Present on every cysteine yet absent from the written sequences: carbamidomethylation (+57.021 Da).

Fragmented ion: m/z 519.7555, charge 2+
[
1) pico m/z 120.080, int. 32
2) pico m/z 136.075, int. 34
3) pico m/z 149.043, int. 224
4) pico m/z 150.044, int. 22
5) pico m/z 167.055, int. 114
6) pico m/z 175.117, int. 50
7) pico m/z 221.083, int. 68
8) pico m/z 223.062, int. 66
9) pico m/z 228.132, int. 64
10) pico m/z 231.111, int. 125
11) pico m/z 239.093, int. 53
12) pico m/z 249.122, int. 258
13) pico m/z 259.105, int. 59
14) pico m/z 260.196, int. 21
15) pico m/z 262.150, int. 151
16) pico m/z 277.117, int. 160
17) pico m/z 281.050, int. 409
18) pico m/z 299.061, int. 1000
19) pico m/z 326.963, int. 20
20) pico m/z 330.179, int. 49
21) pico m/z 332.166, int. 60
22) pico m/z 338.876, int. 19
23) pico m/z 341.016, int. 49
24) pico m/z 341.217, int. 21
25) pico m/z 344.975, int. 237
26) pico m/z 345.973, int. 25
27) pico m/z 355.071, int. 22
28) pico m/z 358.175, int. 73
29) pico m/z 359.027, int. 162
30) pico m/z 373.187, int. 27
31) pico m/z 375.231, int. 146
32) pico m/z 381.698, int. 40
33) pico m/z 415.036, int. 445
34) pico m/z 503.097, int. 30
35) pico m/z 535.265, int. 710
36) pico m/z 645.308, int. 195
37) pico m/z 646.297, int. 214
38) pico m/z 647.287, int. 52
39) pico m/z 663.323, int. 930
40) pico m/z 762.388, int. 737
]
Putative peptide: EFVQCLSR
Assignment confidence: confident
Modifications: only the fixed ones
Chemical formula: C44H71N13O14S
Monoisotopic mass: 1037.4964 Da
Backbone bonds with an ion: 6 of 7
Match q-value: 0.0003
From protein: Branched-chain-amino-acid aminotransferase (Bcat, Q9VYD5)
Protein positions: 193-200
Residues whose order the peaks leave open: E1-F2
Peaks accounted for:
[
1) pico m/z 120.080, int. 32 Imm-F
2) pico m/z 136.075, int. 34 none
3) pico m/z 149.043, int. 224 none
4) pico m/z 150.044, int. 22 none
5) pico m/z 167.055, int. 114 none
6) pico m/z 175.117, int. 50 y1
7) pico m/z 221.083, int. 68 none
8) pico m/z 223.062, int. 66 none
9) pico m/z 228.132, int. 64 internal VQ
10) pico m/z 231.111, int. 125 none
11) pico m/z 239.093, int. 53 none
12) pico m/z 249.122, int. 258 a2
13) pico m/z 259.105, int. 59 b2-H2O
14) pico m/z 260.196, int. 21 none
15) pico m/z 262.150, int. 151 y2
16) pico m/z 277.117, int. 160 b2
17) pico m/z 281.050, int. 409 none
18) pico m/z 299.061, int. 1000 none
19) pico m/z 326.963, int. 20 none
20) pico m/z 330.179, int. 49 none
21) pico m/z 332.166, int. 60 y5++
22) pico m/z 338.876, int. 19 none
23) pico m/z 341.016, int. 49 none
24) pico m/z 341.217, int. 21 none
25) pico m/z 344.975, int. 237 none
26) pico m/z 345.973, int. 25 none
27) pico m/z 355.071, int. 22 none
28) pico m/z 358.175, int. 73 b3-H2O
29) pico m/z 359.027, int. 162 none
30) pico m/z 373.187, int. 27 y6-NH3++
31) pico m/z 375.231, int. 146 y3
32) pico m/z 381.698, int. 40 y6++
33) pico m/z 415.036, int. 445 none
34) pico m/z 503.097, int. 30 none
35) pico m/z 535.265, int. 710 y4
36) pico m/z 645.308, int. 195 y5-H2O
37) pico m/z 646.297, int. 214 y5-NH3
38) pico m/z 647.287, int. 52 none
39) pico m/z 663.323, int. 930 y5
40) pico m/z 762.388, int. 737 y6
]

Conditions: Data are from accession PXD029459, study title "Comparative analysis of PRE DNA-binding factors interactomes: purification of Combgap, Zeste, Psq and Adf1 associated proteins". Organism of origin: Drosophila melanogaster. S2 nuclear extract immunoprecipitated with antibody-coupled protein A Sepharose, SDS elution, TCA precipitation, SDC reduction/alkylation, trypsin digestion, SDB-RPS StageTip cleanup; nanoLC C18 reverse phase, Orbitrap Fusion Lumos, DDA with HCD. Sample details: strain: S2 cells; material: nuclear extract; extract: immunoprecipitation eluate. Protease used: trypsin. Instrument used: Orbitrap Fusion Lumos.